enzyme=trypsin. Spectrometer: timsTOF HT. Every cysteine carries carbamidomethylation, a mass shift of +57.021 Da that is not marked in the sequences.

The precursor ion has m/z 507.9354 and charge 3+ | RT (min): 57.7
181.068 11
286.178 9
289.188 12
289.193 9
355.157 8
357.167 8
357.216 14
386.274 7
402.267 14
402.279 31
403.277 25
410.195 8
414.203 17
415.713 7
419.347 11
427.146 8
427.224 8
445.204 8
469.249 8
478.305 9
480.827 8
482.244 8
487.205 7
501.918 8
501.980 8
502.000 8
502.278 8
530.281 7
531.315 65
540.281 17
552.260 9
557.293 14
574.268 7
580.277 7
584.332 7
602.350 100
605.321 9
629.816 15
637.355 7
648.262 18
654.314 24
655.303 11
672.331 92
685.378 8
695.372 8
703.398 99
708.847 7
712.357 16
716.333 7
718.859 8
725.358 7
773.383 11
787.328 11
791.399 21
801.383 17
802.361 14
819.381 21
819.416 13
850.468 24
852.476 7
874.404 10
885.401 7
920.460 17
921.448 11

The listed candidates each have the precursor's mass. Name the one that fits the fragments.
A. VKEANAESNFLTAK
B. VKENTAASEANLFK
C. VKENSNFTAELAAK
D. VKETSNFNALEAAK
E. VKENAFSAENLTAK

Answer: C

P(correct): 99%
Fragment annotation:
289.188: y3
357.216: b3
402.267: y4
531.315: y5
540.281: b5-18
552.260: b10-17(2+)
602.350: y6
654.314: b6-18
655.303: b6-17
672.331: b6
703.398: y7
801.383: b7-18
850.468: y8
920.460: b8